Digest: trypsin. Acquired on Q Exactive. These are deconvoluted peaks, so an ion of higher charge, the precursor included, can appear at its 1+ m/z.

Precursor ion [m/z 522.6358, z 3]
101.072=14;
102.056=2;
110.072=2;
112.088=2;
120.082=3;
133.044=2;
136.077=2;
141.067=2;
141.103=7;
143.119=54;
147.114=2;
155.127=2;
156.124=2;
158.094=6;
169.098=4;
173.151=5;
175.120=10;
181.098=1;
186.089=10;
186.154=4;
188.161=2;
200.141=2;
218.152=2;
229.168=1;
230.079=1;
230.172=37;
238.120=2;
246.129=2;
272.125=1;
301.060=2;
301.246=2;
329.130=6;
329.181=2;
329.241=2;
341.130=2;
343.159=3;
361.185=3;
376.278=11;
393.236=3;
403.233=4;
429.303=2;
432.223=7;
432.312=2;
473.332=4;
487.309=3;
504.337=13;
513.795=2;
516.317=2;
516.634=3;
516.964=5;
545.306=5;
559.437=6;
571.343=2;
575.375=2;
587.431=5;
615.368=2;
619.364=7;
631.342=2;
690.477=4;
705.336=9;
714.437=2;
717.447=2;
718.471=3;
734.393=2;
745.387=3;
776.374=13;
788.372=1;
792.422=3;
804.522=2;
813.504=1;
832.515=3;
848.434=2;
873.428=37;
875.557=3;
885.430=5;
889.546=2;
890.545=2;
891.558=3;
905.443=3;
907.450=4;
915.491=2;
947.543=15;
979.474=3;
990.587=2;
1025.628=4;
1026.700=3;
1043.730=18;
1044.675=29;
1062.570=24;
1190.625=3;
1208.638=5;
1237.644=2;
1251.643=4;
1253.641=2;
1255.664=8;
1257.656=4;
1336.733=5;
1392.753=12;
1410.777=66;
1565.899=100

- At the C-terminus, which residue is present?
  Lysine (K)

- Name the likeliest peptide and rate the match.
  (tmt)-K(tmt)MNDDQK(tmt)
Match confidence: almost certain, 99%

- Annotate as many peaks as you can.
    376.278 y1
  504.337 y2
  619.364 y3
  734.393 y4
  848.434 y5
  979.474 y6
  587.431 b1
  718.471 b2
  832.515 b3
  947.543 b4
  1062.570 b5
  1190.625 b6
  487.309 y2-NH3
  559.437 a1
  690.477 a2
  804.522 a3
  516.634 prec-H2O+++
  516.964 prec-NH3+++
  1565.899 prec
  101.072 immonium Q
  230.172 whole tag